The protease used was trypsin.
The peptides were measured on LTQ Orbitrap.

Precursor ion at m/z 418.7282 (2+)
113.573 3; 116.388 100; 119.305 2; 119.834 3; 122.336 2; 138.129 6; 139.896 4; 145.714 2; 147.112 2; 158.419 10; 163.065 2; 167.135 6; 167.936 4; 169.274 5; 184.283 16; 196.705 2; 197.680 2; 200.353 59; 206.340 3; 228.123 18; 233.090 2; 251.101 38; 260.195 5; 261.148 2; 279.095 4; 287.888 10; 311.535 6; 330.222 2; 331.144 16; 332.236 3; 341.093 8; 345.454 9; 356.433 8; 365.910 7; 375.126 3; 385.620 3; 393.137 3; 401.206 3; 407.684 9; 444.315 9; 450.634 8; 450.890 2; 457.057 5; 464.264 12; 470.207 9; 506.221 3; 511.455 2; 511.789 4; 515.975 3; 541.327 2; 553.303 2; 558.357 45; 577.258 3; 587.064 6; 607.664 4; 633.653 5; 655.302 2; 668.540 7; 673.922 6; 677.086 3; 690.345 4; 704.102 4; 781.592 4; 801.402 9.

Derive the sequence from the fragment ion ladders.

The precursor m/z of 418.7282 at charge 2+ translates to a neutral mass of 835.442 Da.

y ions: C-terminus first, starting mass water plus a proton (19.018):
y1 147.112: +128.094 = K
y2 260.195: +113.083 = L/I
y4 444.315: +184.120 = a mass that would fit A + L/I
y5 558.357: +114.042 = N
Beyond the last y ion, up to the whole peptide (MH+): 278.09 = a mass that would fit D + Y, or F + M, or M + M(+15.99)

b-ion series, N-terminus onward, starting at 1.007 (a proton):
b2 279.095: +278.088 = a mass that would fit D + Y, or M + M(+15.99)
b3 393.137: +114.042 = N
b4 506.221: +113.084 = L/I
b5 577.258: +71.037 = A
b6 690.345: +113.087 = L/I
Delta mass, final b ion to full peptide (MH+ minus water): 128.09 = K

Together the steps give <278.088>NLALK, with each open stretch written as its mass. I and L are not distinguished.

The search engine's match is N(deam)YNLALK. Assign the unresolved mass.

Gap 278.088 -> N(deam)Y (278.090)
The whole peptide comes to 835.444 Da, against 835.442 measured.

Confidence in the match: good
Peak assignments: {"y_1": 147.112, "a_2": 251.101, "y_2": 260.195, "b_2": 279.095, "b_3-H2O": 375.126, "b_3": 393.137, "y_4": 444.315, "b_4": 506.221, "y_5-NH3": 541.327, "y_5": 558.357, "b_5": 577.258, "b_6": 690.345}